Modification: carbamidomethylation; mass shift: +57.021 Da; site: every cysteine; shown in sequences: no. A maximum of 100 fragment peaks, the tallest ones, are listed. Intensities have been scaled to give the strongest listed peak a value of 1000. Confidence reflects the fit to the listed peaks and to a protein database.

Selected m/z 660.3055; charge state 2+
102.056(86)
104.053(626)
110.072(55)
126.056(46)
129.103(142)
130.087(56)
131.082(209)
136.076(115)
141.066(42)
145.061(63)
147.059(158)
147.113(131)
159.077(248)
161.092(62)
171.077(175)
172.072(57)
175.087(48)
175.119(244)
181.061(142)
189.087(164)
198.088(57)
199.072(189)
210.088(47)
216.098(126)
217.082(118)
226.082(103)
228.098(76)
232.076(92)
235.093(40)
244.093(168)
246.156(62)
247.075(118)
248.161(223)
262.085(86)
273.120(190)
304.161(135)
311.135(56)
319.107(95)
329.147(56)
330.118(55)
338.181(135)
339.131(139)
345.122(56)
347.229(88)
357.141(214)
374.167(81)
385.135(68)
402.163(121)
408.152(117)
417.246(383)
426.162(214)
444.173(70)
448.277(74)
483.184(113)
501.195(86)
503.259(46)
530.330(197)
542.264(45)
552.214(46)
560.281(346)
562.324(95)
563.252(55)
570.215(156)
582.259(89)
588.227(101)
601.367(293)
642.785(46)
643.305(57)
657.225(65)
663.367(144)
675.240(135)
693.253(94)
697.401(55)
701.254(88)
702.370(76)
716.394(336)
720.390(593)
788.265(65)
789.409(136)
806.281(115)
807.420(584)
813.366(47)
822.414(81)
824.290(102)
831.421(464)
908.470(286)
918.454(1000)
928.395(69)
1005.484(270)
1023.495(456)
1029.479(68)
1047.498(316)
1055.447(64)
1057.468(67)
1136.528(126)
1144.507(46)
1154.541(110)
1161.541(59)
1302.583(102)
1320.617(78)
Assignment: TGNESDDAILER, confident
PTMs: none
Chemical formula: C52H86N16O24
Theoretical neutral mass: 1318.6001 Da
Precursor mass error: -2.8 ppm
Cleavages seen: 10 of 11
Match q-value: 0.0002
Residues the ladder does not order: T1-G2
Assigned peaks: 175.119 y1, 304.161 y2, 417.246 y3, 530.330 y4, 601.367 y5, 716.394 y6, 831.421 y7, 918.454 y8, 1047.498 y9, 1161.541 y10, 159.077 b2, 273.120 b3, 402.163 b4, 1029.479 y9-H2O, 1144.507 y10-NH3, 141.066 b2-H2O, 385.135 b4-NH3, 131.082 a2, 374.167 a4, 102.056 immonium E

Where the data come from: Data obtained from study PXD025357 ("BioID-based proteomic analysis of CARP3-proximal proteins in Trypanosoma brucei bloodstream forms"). The sample material stems from Trypanosoma brucei. The sample: material: cells; time: bloodstream form. Proteolysis: trypsin. The instrument in this experiment was Q Exactive. Processing: isotope clusters collapsed and converted to charge 1; other peaks left as measured.